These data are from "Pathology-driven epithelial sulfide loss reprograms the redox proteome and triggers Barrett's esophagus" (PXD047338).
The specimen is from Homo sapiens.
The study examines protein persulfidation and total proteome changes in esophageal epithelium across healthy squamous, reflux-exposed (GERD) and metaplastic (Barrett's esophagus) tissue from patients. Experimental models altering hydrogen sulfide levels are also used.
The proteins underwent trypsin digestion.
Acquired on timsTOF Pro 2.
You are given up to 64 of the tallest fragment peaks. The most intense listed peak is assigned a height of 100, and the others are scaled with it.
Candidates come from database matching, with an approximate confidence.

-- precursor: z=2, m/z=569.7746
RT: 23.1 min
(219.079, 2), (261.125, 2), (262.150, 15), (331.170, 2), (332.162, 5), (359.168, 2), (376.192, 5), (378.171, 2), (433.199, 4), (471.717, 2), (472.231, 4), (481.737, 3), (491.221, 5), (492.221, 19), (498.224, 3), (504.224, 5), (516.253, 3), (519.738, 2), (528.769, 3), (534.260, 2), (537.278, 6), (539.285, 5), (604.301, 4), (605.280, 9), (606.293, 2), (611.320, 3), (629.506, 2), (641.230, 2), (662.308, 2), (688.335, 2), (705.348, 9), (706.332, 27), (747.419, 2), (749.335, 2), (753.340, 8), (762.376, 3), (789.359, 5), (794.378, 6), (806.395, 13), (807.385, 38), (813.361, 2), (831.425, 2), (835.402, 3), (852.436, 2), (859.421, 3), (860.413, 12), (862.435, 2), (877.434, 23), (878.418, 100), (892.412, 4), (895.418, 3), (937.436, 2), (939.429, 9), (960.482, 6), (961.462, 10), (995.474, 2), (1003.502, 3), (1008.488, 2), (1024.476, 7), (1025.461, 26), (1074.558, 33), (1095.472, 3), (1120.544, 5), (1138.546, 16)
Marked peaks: 262.150 y2, 376.192 y3, 491.221 y4, 604.301 y5, 705.348 y6, 806.395 y7, 877.434 y8, 1024.476 y9, 261.125 b2, 332.162 b3, 534.260 b5, 762.376 b7, 359.168 y3-17, 859.421 y8-18, 860.413 y8-17, 504.224 y9-17(2+), 516.253 b5-18, 537.278 precursor-64(2+)
Best match: IM[Oxidation]ATTIDNSR as its M+1 isotope
Confidence in the match: 75%